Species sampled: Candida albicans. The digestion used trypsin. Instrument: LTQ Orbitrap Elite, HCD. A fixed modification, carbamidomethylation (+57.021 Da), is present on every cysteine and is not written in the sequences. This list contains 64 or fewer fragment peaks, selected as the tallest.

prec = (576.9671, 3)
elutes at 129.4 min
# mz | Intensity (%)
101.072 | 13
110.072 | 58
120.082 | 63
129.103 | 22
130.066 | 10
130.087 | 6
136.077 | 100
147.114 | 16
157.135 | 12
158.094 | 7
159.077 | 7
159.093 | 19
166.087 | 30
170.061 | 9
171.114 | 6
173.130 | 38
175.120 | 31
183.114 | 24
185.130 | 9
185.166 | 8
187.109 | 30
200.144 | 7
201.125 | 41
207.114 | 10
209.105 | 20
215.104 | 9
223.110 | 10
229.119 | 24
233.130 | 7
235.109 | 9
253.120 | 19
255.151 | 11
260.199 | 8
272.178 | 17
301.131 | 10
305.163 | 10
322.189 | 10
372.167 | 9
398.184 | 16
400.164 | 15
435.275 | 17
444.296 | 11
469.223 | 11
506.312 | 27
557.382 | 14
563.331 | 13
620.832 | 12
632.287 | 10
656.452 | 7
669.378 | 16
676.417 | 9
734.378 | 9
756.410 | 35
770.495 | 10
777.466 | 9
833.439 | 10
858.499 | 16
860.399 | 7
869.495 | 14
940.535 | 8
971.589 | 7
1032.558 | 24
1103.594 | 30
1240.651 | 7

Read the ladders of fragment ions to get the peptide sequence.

With a charge of 3+, the precursor at m/z 576.9671 amounts to 1727.879 Da as a neutral molecule.

y ladder, starting at 19.018 for water plus a proton, read from the C-terminus:
y1 175.120: +156.102 = R
y2 322.189: +147.069 = F
y3 435.275: +113.086 = L/I
y4 506.312: +71.037 = A
y5 669.378: +163.066 = Y
y6 756.410: +87.032 = S
y7 869.495: +113.085 = L/I
y8 1032.558: +163.063 = Y
y9 1103.594: +71.036 = A
y10 1240.651: +137.057 = H
Gap from the last y ion to MH+: 488.24 = residues not identified by this step

b series, N-terminal residue first, counted from a proton (1.007):
b2 229.119: +228.112 = a gap (could be D + L/I, or E + V, or M + P, in either order)
b? 860.399: +631.280 = residues not identified by this step

Across the two ladders, b 229.119 to the complement of y 1240.651: 260.12 = a gap (could be L/I + M(+15.99), or P + Y, in either order)

These singly charged ions give only part of the sequence: <gap 228.112><gap 260.12>HAYLSYALFR. Any L could be I.

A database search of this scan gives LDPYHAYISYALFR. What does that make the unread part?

LD accounts for the 228.112 gap (calc. 228.111).
PY accounts for the 260.12 gap (calc. 260.116).
The whole peptide comes to 1727.867 Da, against 1727.879 measured.

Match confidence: secure
What each peak is:
136.08 → Y immonium
120.08 → F immonium
110.07 → H immonium
201.13 → a2
756.41 → y6
175.12 → y1
1103.59 → y9
506.31 → y4
229.12 → b2
1032.56 → y8
209.11 → internal HA
435.28 → y3
669.38 → y5
398.18 → internal PYH
869.50 → y7
157.14 → internal AL-CO
620.83 → y10++
469.22 → internal PYHA
305.16 → y2-NH3
632.29 → internal PYHAY
322.19 → y2
301.13 → internal YH
207.11 → internal AY-CO
185.13 → internal AL
235.11 → internal AY
372.17 → internal YHA
860.40 → b7
158.09 → y1-NH3
1240.65 → y10